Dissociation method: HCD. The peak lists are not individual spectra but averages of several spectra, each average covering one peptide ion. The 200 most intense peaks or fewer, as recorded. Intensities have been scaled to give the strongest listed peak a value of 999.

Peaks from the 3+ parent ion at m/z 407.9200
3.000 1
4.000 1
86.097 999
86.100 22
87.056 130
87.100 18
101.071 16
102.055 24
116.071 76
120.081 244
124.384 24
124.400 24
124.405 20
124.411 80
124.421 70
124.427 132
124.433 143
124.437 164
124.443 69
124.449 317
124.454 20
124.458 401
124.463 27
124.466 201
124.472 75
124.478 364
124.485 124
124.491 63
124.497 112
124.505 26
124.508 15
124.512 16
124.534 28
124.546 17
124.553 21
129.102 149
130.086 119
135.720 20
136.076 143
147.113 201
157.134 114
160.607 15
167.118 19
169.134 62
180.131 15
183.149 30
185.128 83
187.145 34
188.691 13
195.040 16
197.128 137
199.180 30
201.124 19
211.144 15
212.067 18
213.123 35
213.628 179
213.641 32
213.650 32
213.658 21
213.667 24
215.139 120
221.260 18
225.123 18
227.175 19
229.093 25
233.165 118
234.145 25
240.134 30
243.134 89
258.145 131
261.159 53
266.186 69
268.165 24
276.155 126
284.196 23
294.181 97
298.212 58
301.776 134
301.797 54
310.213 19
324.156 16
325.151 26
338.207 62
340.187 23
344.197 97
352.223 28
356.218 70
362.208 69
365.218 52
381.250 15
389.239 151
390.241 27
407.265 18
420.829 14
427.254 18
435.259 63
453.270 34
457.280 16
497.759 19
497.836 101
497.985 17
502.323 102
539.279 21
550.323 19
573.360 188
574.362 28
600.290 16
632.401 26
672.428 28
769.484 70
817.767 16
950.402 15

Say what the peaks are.
147.11: y1
276.16: y2
389.24: y3
502.32: y4
573.36: y5
672.43: y6
769.48: y7
243.13: b2
356.22: b3
453.27: b4
550.32: b5
129.10: y1-H2O
130.09: y1-NH3
258.15: y2-H2O
225.12: b2-H2O
338.21: b3-H2O
435.26: b4-H2O
102.06: a1
215.14: a2
268.17: int. PVA
284.20: int. VAL
294.18: int. PPV
298.21: int. ALL
365.22: int. PPVA
381.25: int. PVAL
407.27: int. LPPV
427.25: int. ALLE
86.10: imm. L/I
87.10: imm. L/I M+1
390.24: y3 M+1
574.36: y5 M+1

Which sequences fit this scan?
* ELLPPVALLEK 0.99